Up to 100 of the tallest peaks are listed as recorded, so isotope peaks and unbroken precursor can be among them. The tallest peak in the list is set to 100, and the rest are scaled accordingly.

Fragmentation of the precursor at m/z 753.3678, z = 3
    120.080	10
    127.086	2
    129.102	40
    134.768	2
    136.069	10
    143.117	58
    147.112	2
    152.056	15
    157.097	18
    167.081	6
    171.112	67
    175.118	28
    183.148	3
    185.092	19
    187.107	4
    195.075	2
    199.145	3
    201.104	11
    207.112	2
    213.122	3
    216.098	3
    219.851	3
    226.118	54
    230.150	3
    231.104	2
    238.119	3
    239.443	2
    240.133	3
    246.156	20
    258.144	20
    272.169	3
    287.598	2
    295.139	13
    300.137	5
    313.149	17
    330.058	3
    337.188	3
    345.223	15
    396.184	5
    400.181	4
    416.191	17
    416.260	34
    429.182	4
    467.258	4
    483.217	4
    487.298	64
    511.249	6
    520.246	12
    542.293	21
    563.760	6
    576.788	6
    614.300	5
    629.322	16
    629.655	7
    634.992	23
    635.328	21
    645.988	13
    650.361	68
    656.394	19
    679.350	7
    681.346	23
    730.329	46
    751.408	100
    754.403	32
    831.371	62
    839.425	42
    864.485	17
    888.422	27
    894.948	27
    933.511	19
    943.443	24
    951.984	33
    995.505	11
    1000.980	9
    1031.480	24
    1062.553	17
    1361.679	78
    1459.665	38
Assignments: 751.408 = y7 | 1361.679 = y13-H3PO4 | 650.361 = y6 | 171.112 = b2 | 487.298 = y5 | 143.117 = a2 | 226.118 = int(PQ) | 730.329 = y13++ | 839.425 = y16-H3PO4++ | 1459.665 = y13 | 416.260 = y4 | 951.984 = y18-H3PO4++ | 175.118 = y1 | 888.422 = y16++ | 1031.480 = y9 | 943.443 = y17-H2O++ | 681.346 = y13-H3PO4++ | 542.293 = int(PQSTK) | 246.156 = y2 | 258.144 = b3 | 185.092 = int(SP) | 933.511 = y9-H3PO4 | 157.097 = int(SP-CO) | 1062.553 = y10-H3PO4 | 864.485 = y8 | 313.149 = int(SPQ) | 345.223 = y3 | 295.139 = int(SPQ-H2O) | 995.505 = y19-H3PO4++ | 1000.980 = y18++ | 167.081 = int(SP-H2O) | 614.300 = b12++ | 300.137 = int(PMA) | 429.182 = int(PMAE) | 467.258 = y9-H3PO4++ | 187.107 = int(VS) | 400.181 = int(SPQS) | 230.150 = a3 | 337.188 = b4-H2O | 216.098 = int(QS) | 240.133 = b3-H2O
Call: AVSPQSTKPMAES[+79.9663]ITYAAVAR (99%)
Mass error: +0.1 ppm; Backbone bonds with an ion: 13 of 20; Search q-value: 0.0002; Organism: Homo sapiens; Measured neutral mass: 2257.082 Da; Order not shown by the fragments: A1-V2, P4-Q5, S6-K8, P9-E12

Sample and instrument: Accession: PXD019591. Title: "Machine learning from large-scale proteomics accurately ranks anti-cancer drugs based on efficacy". The sample under study is from Homo sapiens. Experimental condition: material: cancer cell line. The proteins were cleaved with trypsin. Acquired on Q Exactive Plus.